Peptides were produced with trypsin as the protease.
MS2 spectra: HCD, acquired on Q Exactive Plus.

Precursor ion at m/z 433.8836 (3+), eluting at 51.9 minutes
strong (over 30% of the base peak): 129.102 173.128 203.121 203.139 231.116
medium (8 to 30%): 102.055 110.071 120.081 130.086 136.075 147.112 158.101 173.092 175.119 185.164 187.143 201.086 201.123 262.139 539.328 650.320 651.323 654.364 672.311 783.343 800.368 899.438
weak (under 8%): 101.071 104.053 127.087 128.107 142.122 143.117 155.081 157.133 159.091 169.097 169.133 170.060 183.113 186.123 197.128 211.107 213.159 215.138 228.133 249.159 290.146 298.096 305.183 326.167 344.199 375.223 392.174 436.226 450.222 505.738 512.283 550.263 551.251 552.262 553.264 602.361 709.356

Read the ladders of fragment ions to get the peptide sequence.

The precursor ion (m/z 433.8836, charge 3+) has a neutral mass of 1298.629 Da.

y series, C-terminal end first, starting from the mass of water plus a proton (19.018):
y1 147.112: +128.094 = K
y2 262.139: +115.027 = D
y3 375.223: +113.084 = L/I
y4 512.283: +137.060 = H
y5 672.311: +160.028 = C(+57.02)
y6 800.368: +128.057 = Q
y7 899.438: +99.070 = V
MH+ exceeds the last y ion by 400.20, corresponding to a gap, left open

Partial sequence: [400.20]VQC(cam)HLDK. Mass does not tell L from I, so L stands for either.

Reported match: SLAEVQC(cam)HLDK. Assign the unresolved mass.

- SLAE: calculated 400.196, observed 400.20
Total: 1298.629 Da calculated, 1298.629 Da from the precursor.

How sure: very high
Matched peaks:
| m/z | ion |
|---|---|
| 101.071 | Q immonium |
| 102.055 | E immonium |
| 110.071 | H immonium |
| 129.102 | y1-H2O+ |
| 130.086 | y1-NH3+ |
| 147.112 | y1+ |
| 173.128 | a2+ |
| 183.113 | b2-H2O+ |
| 201.123 | b2+ |
| 262.139 | y2+ |
| 375.223 | y3+ |
| 392.174 | y6-NH3++ |
| 450.222 | y7++ |
| 505.738 | y8-H2O++ |
| 512.283 | y4+ |
| 550.263 | y9++ |
| 650.320 | parent++ |
| 672.311 | y5+ |
| 783.343 | y6-NH3+ |
| 800.368 | y6+ |
| 899.438 | y7+ |